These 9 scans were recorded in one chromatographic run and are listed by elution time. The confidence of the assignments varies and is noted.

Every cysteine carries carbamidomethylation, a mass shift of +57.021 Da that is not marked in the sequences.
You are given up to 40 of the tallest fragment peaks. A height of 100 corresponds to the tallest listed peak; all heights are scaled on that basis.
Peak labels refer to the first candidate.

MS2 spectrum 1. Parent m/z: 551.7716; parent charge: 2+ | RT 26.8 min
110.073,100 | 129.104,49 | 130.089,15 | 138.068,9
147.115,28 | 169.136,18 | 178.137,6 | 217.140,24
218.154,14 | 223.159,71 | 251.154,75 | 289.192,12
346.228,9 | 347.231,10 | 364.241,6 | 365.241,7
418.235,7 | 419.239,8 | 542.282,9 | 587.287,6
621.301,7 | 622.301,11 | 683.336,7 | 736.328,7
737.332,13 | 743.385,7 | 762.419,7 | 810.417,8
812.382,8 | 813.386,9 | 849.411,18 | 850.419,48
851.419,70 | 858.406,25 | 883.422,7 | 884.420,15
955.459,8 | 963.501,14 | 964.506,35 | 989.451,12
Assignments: 110.073 imm(H), 130.089 y1-NH3, 147.115 y1, 217.140 a2, 587.287 y5, 858.406 y8, 989.451 y9
Ranking:
  IMDGVTHSDK [fairly confident]

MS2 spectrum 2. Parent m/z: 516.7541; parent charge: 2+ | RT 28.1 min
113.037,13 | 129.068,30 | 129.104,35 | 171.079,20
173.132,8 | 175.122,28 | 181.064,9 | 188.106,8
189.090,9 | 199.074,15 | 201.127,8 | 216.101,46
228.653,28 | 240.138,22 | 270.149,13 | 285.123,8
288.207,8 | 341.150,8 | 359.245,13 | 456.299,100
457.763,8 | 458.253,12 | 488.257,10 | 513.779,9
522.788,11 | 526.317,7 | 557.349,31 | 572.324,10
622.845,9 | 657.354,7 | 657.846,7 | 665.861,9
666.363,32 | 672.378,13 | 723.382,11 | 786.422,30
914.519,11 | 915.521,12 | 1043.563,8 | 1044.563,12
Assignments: 175.122 y1, 288.207 y2, 526.317 y4
Ranking:
  DNNYTHIR [fairly confident]

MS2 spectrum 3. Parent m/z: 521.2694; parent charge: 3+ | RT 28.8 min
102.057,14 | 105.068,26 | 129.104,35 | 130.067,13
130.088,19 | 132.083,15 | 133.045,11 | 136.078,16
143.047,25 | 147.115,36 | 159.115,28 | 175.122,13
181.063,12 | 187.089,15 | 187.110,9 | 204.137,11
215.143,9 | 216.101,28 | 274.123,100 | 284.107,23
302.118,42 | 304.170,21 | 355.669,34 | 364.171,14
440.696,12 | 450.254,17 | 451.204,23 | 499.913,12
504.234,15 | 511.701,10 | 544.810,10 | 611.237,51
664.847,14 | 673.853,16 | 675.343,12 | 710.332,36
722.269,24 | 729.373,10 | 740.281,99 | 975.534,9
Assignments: 130.067 y2-NH3 2+, 130.088 y1-NH3, 147.115 y1, 216.101 b2, 544.810 y9 2+, 664.847 y11-H2O 2+, 673.853 y11 2+, 729.373 y12-NH3 2+
Ranking:
  SQEELDQQSKLEK [fairly confident]

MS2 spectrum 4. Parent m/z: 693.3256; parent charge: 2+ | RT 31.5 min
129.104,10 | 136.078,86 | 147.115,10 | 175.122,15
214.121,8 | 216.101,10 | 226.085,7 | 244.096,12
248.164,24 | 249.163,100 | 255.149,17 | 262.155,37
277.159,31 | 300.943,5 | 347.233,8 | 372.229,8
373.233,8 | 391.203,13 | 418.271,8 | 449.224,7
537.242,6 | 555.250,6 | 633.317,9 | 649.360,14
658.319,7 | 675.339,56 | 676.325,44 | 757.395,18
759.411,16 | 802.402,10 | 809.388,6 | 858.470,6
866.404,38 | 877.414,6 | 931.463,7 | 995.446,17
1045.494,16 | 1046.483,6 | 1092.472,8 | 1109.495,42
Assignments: 129.104 y1-H2O, 136.078 imm(Y), 147.115 y1, 216.101 int(NE-CO), 226.085 int(NE-H2O), 244.096 int(NE), 248.164 y2, 249.163 a2, 277.159 b2, 347.233 y3, 391.203 b3, 418.271 y4, 555.250 y10 2+, 802.402 y8-CH4SO, 809.388 y7, 866.404 y8, 995.446 y9, 1045.494 y10-CH4SO, 1092.472 y10-NH3, 1109.495 y10
Ranking:
  YLNEGDM(ox)EAVTK [confident]

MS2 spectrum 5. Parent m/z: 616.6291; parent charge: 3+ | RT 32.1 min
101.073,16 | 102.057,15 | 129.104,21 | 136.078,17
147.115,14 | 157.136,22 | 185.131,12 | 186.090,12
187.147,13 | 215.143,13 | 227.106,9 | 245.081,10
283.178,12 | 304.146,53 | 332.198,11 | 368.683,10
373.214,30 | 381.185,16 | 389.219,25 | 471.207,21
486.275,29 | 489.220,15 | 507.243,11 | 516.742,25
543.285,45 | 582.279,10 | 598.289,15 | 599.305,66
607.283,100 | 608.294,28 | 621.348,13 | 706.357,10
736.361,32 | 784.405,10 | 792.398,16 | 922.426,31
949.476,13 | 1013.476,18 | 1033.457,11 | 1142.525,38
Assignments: 101.073 imm(Q), 102.057 imm(E), 129.104 y1-H2O, 136.078 imm(Y), 147.115 y1, 304.146 y5 2+, 381.185 y3, 507.243 b8 2+, 543.285 y5-CH4SO, 607.283 y5, 621.348 b5, 706.357 y6, 784.405 b6, 1013.476 b8, 1142.525 b9
Ranking:
  IIHEQYNDEVPESM(ox)K [confident]

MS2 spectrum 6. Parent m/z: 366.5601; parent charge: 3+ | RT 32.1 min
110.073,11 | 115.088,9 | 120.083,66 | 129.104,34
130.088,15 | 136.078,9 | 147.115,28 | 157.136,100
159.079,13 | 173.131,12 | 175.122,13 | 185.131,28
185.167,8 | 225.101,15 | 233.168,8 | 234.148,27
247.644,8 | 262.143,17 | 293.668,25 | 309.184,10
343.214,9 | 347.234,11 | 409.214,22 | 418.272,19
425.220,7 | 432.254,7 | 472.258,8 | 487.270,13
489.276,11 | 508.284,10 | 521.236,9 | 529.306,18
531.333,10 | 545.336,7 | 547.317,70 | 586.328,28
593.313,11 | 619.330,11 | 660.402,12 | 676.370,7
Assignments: 115.088 a2, 175.122 y1, 487.270 y4
Ranking:
  AANIKLPSQR [tentative]

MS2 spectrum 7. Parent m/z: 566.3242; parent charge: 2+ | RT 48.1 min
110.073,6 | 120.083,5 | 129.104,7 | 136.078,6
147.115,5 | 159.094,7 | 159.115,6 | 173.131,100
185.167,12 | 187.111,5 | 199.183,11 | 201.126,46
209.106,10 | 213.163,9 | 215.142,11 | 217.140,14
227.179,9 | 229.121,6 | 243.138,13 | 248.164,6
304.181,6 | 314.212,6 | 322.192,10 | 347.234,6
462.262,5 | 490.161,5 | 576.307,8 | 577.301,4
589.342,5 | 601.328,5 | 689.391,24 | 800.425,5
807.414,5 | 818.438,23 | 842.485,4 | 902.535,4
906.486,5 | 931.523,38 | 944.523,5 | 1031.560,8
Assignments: 129.104 y1-H2O, 147.115 y1, 173.131 a2, 199.183 int(IL-CO), 201.126 b2, 215.142 int(LE-CO), 227.179 int(IL), 243.138 int(LE), 248.164 y2, 314.212 b3, 347.234 y3, 462.262 y4, 576.307 y5, 689.391 y6, 800.425 y7-H2O, 818.438 y7, 931.523 y8
Ranking:
  SILELNDVTK [confident]

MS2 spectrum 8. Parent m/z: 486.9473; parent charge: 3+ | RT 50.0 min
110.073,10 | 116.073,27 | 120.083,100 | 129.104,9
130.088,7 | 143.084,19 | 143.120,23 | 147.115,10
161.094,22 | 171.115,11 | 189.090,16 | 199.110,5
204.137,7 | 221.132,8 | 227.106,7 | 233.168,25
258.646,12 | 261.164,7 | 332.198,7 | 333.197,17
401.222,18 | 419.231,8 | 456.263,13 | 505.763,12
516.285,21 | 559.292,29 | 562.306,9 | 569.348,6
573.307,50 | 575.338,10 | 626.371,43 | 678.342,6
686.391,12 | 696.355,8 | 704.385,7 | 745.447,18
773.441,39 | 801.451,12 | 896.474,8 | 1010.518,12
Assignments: 120.083 imm(F), 129.104 y1-H2O, 130.088 y1-NH3, 143.120 int(LG-CO), 147.115 y1, 171.115 int(LG), 204.137 y2, 233.168 int(FL-CO), 258.646 y6 2+, 261.164 int(FL), 332.198 y4, 401.222 y5-H2O, 419.231 y5, 456.263 b4, 516.285 y6, 569.348 b5, 573.307 y7, 626.371 b6, 686.391 y8, 745.447 a7, 773.441 b7
Ranking:
  RGEILGFLGPSGAGK [confident]
Probable second peptide in the scan: STFLNSLHPEWK (3+, m/z 486.92): 189.090 b2, 333.197 y2, 559.292 y4, 696.355 y5, 896.474 y7, 1010.518 y8

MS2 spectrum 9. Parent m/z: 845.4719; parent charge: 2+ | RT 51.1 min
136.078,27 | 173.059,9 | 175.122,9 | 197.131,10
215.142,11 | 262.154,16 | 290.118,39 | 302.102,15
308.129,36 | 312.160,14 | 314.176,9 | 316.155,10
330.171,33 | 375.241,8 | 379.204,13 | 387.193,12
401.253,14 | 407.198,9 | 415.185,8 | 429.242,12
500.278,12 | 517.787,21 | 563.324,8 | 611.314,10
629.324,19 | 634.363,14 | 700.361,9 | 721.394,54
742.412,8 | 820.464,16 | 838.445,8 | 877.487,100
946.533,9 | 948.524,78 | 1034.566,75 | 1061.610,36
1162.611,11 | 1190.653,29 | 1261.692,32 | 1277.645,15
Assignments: 175.122 y1, 197.131 b2-H2O, 215.142 b2, 262.154 y2, 312.160 b3-H2O, 314.176 int(AEL), 316.155 int(TDV), 330.171 b3, 387.193 int(TDVA), 429.242 b4, 500.278 b5, 563.324 y5, 611.314 b6-H2O, 629.324 b6, 634.363 y6, 721.394 y7, 742.412 b7, 820.464 y8, 877.487 y9, 948.524 y10, 1061.610 y11, 1190.653 y12, 1261.692 y13
Ranking:
  LTDVAELAGVSATTVSR [fairly confident]

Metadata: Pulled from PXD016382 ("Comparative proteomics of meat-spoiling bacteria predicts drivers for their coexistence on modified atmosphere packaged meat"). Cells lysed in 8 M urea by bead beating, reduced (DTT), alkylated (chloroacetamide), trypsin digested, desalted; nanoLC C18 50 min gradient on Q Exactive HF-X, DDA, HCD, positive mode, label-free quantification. Experimental condition: material: bacterial cells; medium: meat simulation medium; time: exponential growth phase. The protein sample was treated with trypsin for digestion. Spectra were recorded on Q Exactive HF-X using HCD fragmentation.